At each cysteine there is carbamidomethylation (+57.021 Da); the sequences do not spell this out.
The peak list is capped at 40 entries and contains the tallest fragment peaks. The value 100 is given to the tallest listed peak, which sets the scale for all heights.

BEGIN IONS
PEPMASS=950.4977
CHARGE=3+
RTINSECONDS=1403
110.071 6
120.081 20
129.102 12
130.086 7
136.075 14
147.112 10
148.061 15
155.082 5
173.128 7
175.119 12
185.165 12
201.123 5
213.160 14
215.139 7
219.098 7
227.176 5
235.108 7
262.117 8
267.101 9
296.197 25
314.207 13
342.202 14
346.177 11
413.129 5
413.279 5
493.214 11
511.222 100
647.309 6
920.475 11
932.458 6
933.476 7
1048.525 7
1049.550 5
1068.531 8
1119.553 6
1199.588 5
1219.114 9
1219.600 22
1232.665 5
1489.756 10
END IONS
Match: LVTVPGFPEEYKGEALAQGEALEVFR
Probability correct: 90%
Modified residues: none
Formula: C131H201N31O40
Precursor mass error: +2.3 ppm
Cleavages seen: 9 of 25
Organism: Vibrio cholerae
Neutral mass: 2848.471 Da
Residues whose order the peaks leave open: L1-V2, P5-F7, P8-K12, G13-A15, L16-A17, G19-F25
Explained peaks: imm. F 120.081, imm. Y 136.075, y(1) 175.119, a(2) 185.165, b(2) 213.160, b(3)-H2O 296.197, b(3) 314.207, int. LEV 342.202, b(4) 413.279, y(8) 920.475, y(9) 1048.525, y(19)²⁺ 1068.531, y(22)²⁺ 1219.114, y(11) 1232.665, y(14) 1489.756

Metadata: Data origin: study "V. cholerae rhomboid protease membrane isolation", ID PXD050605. Sample: Vibrio cholerae O1 biovar El Tor str. N16961. Sample details: strain: N16961; material: membrane fraction; fraction: gel band 10. Enzymatic digestion was performed using trypsin. MS used: Orbitrap Fusion Lumos.